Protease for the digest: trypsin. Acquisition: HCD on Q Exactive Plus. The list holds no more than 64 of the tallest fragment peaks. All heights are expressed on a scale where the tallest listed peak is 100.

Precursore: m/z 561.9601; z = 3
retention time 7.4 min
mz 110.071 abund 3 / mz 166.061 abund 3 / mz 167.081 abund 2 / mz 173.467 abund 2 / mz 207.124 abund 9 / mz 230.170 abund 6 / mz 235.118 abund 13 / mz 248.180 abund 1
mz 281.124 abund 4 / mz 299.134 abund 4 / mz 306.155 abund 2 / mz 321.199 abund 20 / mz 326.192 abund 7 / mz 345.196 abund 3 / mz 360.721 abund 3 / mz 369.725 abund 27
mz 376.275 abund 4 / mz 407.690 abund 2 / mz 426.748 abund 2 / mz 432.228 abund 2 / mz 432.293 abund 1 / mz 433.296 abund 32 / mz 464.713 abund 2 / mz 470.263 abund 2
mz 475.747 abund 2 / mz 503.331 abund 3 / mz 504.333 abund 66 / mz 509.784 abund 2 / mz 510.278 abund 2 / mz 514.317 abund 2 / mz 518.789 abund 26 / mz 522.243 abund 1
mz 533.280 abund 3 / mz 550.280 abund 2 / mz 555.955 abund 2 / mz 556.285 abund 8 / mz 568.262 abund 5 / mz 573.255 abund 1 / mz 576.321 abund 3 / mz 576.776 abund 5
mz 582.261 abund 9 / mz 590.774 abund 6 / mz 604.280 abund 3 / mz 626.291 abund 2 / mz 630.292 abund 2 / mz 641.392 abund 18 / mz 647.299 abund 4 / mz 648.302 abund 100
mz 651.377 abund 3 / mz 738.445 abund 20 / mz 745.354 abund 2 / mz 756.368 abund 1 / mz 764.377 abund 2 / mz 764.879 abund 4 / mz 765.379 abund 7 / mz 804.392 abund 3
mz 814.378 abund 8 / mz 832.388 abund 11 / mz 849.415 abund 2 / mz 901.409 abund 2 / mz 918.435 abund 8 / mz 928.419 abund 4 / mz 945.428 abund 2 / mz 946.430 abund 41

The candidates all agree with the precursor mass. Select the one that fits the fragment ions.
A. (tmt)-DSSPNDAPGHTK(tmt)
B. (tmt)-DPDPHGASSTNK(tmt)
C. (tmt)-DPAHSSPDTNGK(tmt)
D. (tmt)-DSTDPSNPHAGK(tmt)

D fits best. For the b and y ions, the match counts are 4 for A, 2 for B, 4 for C and 19 for D.

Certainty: secure, 99%
Fragment matches: imm H (110.071) | PH-28 internal (207.124) | tag ion (230.170) | PH internal (235.118) | PSN-18 internal (281.124) | PSN internal (299.134) | PHA internal (306.155) | y4^2 (321.199) | b1 (345.196) | y5^2 (369.725) | y1 (376.275) | y6^2 (426.748) | b2 (432.228) | y2 (433.296) | y7^2 (470.263) | y3 (504.333) | y8-18^2 (509.784) | y8-17^2 (510.278) | y8^2 (518.789) | b3 (533.280) | p-18^3 (555.955) | p-17^3 (556.285) | b9-17^2 (582.261) | b9^2 (590.774) | PSNPHA internal (604.280) | b10^2 (626.291) | b4-18 (630.292) | y4 (641.392) | b4 (648.302) | y5 (738.445) | b5 (745.354) | a6 (804.392) | b6-18 (814.378) | b6 (832.388) | a7 (918.435) | b7-18 (928.419) | b7 (946.430)